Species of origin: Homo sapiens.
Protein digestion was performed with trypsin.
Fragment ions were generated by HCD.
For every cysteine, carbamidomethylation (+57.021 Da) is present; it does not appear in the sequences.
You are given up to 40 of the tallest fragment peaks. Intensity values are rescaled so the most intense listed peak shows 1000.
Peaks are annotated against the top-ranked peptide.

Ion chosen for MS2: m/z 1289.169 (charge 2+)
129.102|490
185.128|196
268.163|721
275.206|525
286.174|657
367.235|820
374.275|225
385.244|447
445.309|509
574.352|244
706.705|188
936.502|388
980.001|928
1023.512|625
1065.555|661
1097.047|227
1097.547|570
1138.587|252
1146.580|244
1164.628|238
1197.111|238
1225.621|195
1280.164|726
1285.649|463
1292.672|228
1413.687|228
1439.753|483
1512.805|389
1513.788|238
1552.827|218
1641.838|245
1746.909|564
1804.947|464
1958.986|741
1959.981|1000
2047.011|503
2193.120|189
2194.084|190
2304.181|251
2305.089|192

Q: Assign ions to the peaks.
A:
275.206,y2 +KK
374.275,y3 +V
445.309,y4 +A
574.352,y5 +E
936.502,y8 +YAQ
1065.555,y9 +E
1164.628,y10 +V
1292.672,y11 +Q
1439.753,y12 +F
1552.827,y13 +L
1746.909,y15 +GH
1958.986,y17 +PD
980.001,y17²⁺
1023.512,y18²⁺ +S
2193.120,y19 +F
1097.047,y19²⁺
1146.580,y20²⁺ +V
1197.111,y21²⁺ +T
185.128,b2 +AI
286.174,b3 +T
385.244,b4 +V
1138.587,b11
1285.649,b12 +F
1641.838,b15 +QVE
129.102,y1-H2O
268.163,b3-H2O
367.235,b4-H2O
1280.164,precursor-H2O²⁺
1097.547,y19²⁺ 13C
1959.981,y17 13C

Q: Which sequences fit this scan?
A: AITVFSPDGHLFQVEYAQEAVKK
Probability correct: 0.99

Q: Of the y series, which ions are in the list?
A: y2, y3, y4, y5, y8, y9, y10, y11, y12, y13, y15, y17, y18, y19, y20 and y21.